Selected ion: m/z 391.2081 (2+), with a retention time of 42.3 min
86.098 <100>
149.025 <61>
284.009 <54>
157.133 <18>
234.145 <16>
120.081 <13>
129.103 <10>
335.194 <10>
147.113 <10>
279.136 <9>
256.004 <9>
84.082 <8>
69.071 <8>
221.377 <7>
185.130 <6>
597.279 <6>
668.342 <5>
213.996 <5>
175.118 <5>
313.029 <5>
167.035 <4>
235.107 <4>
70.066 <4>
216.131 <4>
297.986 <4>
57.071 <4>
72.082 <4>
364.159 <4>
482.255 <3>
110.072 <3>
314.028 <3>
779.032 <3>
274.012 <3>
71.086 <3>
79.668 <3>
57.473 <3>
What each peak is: y1 147.113, y2 234.145, y3 335.194, y4 482.255, y5 597.279, b2 185.130, y1-H2O 129.103, y2-H2O 216.131, a2 157.133, Imm-K-NH3 84.082, Imm-L/I 86.098, Imm-F 120.081
Match: IADFTSK
Posterior probability: 0.99
PTMs: none | Molecular formula: C35H56N8O12 | Monoisotopic mass: 780.4018 Da | Backbone bonds with an ion: 5 of 6 | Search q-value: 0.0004 | Protein: Glutamyl-tRNA(Gln) amidotransferase subunit A (gatA, Q04M41) | Protein positions: 243-249 | Taxon: Streptococcus pneumoniae | Precursor neutral mass: 780.402 Da | Order not shown by the fragments: I1-A2

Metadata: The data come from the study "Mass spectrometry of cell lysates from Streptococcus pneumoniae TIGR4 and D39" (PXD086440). Species listed for the study: Streptococcus pneumoniae TIGR4 and Streptococcus pneumoniae D39. The peptides result from digestion with trypsin. Spectra from Q Exactive HF.